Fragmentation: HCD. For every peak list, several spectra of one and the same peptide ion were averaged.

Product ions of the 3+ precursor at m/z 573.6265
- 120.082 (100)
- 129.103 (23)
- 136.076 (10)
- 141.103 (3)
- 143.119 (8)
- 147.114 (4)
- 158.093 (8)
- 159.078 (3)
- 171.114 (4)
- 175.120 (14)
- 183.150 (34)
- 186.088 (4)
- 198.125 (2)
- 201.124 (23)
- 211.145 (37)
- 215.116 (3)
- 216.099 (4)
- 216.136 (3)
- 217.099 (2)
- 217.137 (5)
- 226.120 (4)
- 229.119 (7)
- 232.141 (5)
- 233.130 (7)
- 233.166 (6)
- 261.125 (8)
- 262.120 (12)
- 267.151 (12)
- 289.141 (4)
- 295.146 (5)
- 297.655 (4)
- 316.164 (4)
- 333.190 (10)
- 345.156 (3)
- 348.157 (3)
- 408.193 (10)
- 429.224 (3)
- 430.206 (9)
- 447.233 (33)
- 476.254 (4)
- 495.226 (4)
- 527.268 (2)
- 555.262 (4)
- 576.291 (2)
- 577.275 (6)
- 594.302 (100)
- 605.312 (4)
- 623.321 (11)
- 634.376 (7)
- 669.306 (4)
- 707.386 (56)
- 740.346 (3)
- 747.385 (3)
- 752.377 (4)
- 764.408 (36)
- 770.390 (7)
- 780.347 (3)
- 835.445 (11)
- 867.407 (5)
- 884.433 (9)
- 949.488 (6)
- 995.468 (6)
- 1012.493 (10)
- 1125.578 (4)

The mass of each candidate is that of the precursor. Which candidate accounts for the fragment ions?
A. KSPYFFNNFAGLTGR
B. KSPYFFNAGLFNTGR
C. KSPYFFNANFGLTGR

Selected: B, KSPYFFNAGLFNTGR.

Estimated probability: 0.99
Peak assignments:
120.082: imm(F)
136.076: imm(Y)
143.119: internal GL-CO
158.093: y1-NH3
159.078: internal TG
171.114: internal GL
175.120: y1
186.088: internal NA
198.125: b2-H2O
215.116: y2-NH3
216.099: internal NT
216.136: b2
232.141: y2
233.130: internal PY-CO
261.125: internal PY
262.120: internal FN
267.151: internal FF-CO
289.141: y5-NH3²⁺
295.146: internal FF
297.655: y5²⁺
316.164: y3-NH3
333.190: y3
348.157: internal SPY
408.193: internal PYF
429.224: y4-H2O
430.206: y4-NH3
447.233: y4
476.254: b4
495.226: internal SPYF
555.262: internal PYFF
576.291: y5-H2O
577.275: y5-NH3
594.302: y5
605.312: b5-H2O
623.321: b5
669.306: internal PYFFN
707.386: y6
740.346: internal PYFFNA
747.385: y7-NH3
752.377: y13²⁺
764.408: y7
770.390: b6
835.445: y8
867.407: b7-NH3
884.433: b7
949.488: y9
995.468: b9-NH3
1012.493: b9
1125.578: b10